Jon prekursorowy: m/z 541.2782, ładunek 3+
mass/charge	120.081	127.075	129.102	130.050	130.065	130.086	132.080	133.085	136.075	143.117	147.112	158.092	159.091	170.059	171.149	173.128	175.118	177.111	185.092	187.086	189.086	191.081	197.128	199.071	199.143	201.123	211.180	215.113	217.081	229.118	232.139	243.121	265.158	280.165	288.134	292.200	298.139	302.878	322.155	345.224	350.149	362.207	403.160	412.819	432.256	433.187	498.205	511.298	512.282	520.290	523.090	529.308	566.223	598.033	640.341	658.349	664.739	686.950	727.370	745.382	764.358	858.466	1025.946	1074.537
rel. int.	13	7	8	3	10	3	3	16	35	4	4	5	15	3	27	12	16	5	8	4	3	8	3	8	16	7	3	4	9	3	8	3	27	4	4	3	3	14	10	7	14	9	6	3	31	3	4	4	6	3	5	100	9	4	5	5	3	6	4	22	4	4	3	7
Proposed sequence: VVYWTDISEPSIGR - 0.99
PTMs: none
Elemental formula: C74H112N18O23
Cleavages seen: 11 of 13
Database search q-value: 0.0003
Protein: Nidogen-1 (Nid1, P10493)
Location: 989-1002
Species: Mus musculus
Precursor neutral mass: 1620.813 Da
Residues the ladder does not order: T5-D6
Annotated peaks: 136.075 immonium Y; 158.092 y1-NH3+; 159.091 immonium W; 171.149 a2+; 173.128 internal IS-CO; 175.118 y1+; 185.092 internal PS; 189.086 internal TD-CO; 199.071 internal TD-H2O; 199.143 b2+; 201.123 internal IS; 215.113 y2-NH3+; 217.081 internal TD; 229.118 internal DI; 232.139 y2+; 265.158 y5++; 288.134 internal WT; 322.155 internal YW-CO; 345.224 y3+; 350.149 internal YW; 362.207 b3+; 403.160 internal WTD; 432.256 y4+; 511.298 y5-H2O+; 512.282 y5-NH3+; 529.308 y5+; 566.223 internal YWTD; 640.341 y6-H2O+; 658.349 y6+; 727.370 y7-H2O+; 745.382 y7+; 764.358 b6+; 858.466 y8+; 1074.537 y10+

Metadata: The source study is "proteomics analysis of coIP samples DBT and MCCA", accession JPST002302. In terms of species, the sample is from Mus musculus. The sample: treatment: anti-MCCA antibody pull-down. Digested with trypsin. Recorded with HCD fragmentation (instrument: Q Exactive).